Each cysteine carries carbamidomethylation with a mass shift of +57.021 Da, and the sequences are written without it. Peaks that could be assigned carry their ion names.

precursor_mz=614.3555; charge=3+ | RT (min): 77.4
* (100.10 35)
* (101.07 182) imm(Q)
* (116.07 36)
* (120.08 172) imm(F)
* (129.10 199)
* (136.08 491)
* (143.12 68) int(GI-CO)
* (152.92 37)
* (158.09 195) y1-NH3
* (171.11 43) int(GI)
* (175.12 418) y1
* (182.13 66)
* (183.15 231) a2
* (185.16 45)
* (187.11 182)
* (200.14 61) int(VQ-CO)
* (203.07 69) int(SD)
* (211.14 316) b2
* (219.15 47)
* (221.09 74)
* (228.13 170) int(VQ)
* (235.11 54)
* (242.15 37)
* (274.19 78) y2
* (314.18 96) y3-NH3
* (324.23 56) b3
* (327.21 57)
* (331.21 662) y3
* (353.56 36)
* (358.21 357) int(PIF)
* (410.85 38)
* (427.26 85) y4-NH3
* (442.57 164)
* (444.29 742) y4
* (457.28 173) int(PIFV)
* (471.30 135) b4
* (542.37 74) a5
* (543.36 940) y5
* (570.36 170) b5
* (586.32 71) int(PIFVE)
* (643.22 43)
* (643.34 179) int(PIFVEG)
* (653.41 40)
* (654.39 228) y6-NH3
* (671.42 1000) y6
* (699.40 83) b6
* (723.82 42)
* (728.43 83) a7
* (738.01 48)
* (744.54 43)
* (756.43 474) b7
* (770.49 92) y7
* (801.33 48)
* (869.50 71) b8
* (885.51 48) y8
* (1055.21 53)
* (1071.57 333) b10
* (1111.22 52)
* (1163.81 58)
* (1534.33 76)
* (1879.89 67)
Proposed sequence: IPIFVEGISDVQVLGVR [0.99]
Elemental formula: C85H141N21O24
Calculated monoisotopic mass: 1840.0458 Da
Mass error: -0.6 ppm
Share of listed intensity explained: 79%
Bonds covered: 15 of 16
Neutral mass: 1840.045 Da
Order not shown by the fragments: I1-P2

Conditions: Peptides were produced with trypsin as the protease. The mass spectrometer used for acquisition was Q Exactive.